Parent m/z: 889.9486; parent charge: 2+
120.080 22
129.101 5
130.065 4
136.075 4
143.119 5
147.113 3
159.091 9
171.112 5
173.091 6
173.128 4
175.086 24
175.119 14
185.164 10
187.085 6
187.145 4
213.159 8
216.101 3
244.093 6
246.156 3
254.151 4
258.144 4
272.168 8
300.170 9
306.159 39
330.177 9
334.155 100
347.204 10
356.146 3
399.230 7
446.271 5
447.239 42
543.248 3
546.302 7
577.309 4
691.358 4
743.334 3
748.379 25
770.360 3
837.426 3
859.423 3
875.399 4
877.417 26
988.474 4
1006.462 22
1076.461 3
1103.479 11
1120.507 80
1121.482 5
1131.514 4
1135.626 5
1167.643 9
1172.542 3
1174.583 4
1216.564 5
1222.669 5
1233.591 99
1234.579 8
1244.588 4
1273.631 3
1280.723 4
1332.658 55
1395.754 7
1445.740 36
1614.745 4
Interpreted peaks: {"175.12": "y1", "246.16": "y2", "347.20": "y3", "446.27": "y4", "577.31": "y5", "691.36": "y6", "748.38": "y7", "877.42": "y8", "1006.46": "y9", "1120.51": "y10", "1233.59": "y11", "1332.66": "y12", "1445.74": "y13", "334.16": "b2", "447.24": "b3", "546.30": "b4", "330.18": "y3-NH3", "1103.48": "y10-NH3", "1216.56": "y11-NH3", "306.16": "a2", "173.09": "int TA", "185.16": "int LV-CO", "213.16": "int LV", "244.09": "int NE", "300.17": "int WL", "120.08": "immonium F", "159.09": "immonium W"}
First choice: FWLVINEEGNMVTAR
Confidence: 99%
Alternative assignments: none in contention
Modified residues: none; Chemical formula: C80H123N21O23S; Share of listed intensity explained: 78%; Bonds covered: 13 of 14; Source protein: Mitochondrial amidoxime-reducing component 1 (Mtarc1, Q9CW42); Organism: Mus musculus; Order not shown by the fragments: F1-W2

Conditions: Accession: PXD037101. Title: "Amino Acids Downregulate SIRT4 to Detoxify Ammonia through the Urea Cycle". Sample organism: Mus musculus. Conditions of this sample: material: liver; extract: carbamyl-lysine peptide immunoenrichment. Enzymatic digestion was performed using trypsin. Tandem mass spectra were obtained on Orbitrap Fusion Lumos by means of HCD fragmentation.